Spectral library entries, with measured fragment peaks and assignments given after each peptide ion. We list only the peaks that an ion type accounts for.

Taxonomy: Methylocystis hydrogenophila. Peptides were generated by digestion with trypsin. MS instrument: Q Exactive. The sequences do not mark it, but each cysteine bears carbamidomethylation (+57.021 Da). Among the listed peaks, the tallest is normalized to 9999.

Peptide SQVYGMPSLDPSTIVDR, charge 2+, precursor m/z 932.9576
136.076;253 [Y immonium]
175.119;778 [y1]
185.092;116 [int. PS]
198.087;128 [b2-18]
199.071;171 [b2-17]
216.098;3899 [b2]
221.092;176 [int. YG]
228.135;135 [int. QV]
235.144;158 [int. VY-28]
263.139;216 [int. VY]
290.146;159 [y2]
297.156;181 [b3-18]
298.139;117 [b3-17]
315.166;2020 [b3]
320.160;720 [int. VYG]
372.189;125 [y3-17]
389.216;306 [y3]
413.203;512 [int. PSLD]
450.235;122 [a4]
478.231;182 [b4]
502.299;164 [y4]
507.256;221 [a5]
517.241;680 [b5-18]
518.228;244 [b5-17]
535.250;832 [b5]
600.316;1064 [y11^2]
638.297;252 [a6]
648.280;417 [b6-18]
649.268;373 [b6-17]
665.838;197 [y12^2]
666.289;686 [b6]
787.430;6113 [y7]
902.457;857 [y8]
1015.537;314 [y9]
1102.572;488 [y10]
1181.617;273 [y11-18]
1182.603;237 [y11-17]
1199.627;9999 [y11]
1330.667;643 [y12]
1387.691;2198 [y13]
1550.753;1294 [y14]
1649.832;340 [y15]
Certainty: 99%

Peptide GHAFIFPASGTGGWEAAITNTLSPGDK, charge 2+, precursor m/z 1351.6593
195.088;2964 [b2]
266.125;4921 [b3]
332.198;554 [int. AFI]
385.197;1383 [a4]
398.205;685 [y4-18]
413.193;7001 [b4]
416.214;8407 [y4]
498.283;2346 [a5]
503.245;3542 [y5]
526.277;8529 [b5]
616.329;965 [y6]
645.351;2585 [a6]
655.338;747 [b6-18]
673.346;9926 [b6]
717.378;925 [y7]
770.391;497 [b7]
831.420;1157 [y8]
841.437;995 [b8]
928.468;1012 [b9]
932.469;3474 [y9]
1015.499;778 [y21^2]
1045.550;1235 [y10]
1086.539;782 [b11]
1089.032;770 [y22^2]
1116.589;1354 [y11]
1187.632;1232 [y12]
1316.674;1080 [y13]
1342.665;817 [precursor-18^2]
1386.664;557 [b14]
1559.765;895 [y15]
1586.746;464 [b16]
1587.752;499 [b16+i]
1616.792;1213 [y16]
1657.792;904 [b17]
1717.845;815 [y17]
1770.862;1095 [b18]
1774.858;1426 [y18]
1861.877;1036 [y19]
1932.932;752 [y20]
1985.953;492 [b20]
2012.968;1393 [y21-17]
2029.997;9999 [y21]
2160.040;554 [y22-17]
2177.061;4353 [y22]
2200.108;907 [b22]
2269.113;671 [b23-18]
2270.081;916 [b23-17]
2287.120;1462 [b23]
2290.144;1089 [y23]
2437.198;545 [y24]
Certainty: 99%